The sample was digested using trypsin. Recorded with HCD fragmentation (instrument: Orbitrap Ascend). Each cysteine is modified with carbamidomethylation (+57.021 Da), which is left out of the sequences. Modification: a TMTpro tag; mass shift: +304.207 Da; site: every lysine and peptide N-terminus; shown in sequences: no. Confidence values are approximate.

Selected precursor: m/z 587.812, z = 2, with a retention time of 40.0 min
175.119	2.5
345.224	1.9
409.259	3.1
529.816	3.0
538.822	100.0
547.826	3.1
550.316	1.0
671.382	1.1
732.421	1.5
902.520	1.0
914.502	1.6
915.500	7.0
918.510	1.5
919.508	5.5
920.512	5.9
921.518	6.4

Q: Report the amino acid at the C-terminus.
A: Arginine, written R.

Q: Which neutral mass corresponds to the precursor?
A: A neutral mass of 1173.609 Da follows from (m/z − 1.00728) × 2.

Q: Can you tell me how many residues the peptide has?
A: 8 residues long.

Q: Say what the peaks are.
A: y1 at 175.119; y3 at 345.224; precursor-H3PO4^2+ at 538.822; b3 at 550.316; y7-H3PO4 at 671.382; b5-H3PO4 at 732.421; b7-H3PO4 at 902.520

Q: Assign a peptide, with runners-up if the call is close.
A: TGSIS[Phospho]LGR (prob. 95%)

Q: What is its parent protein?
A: StAR-related lipid transfer protein 13 (STARD13, Q9Y3M8), residues 428 to 435.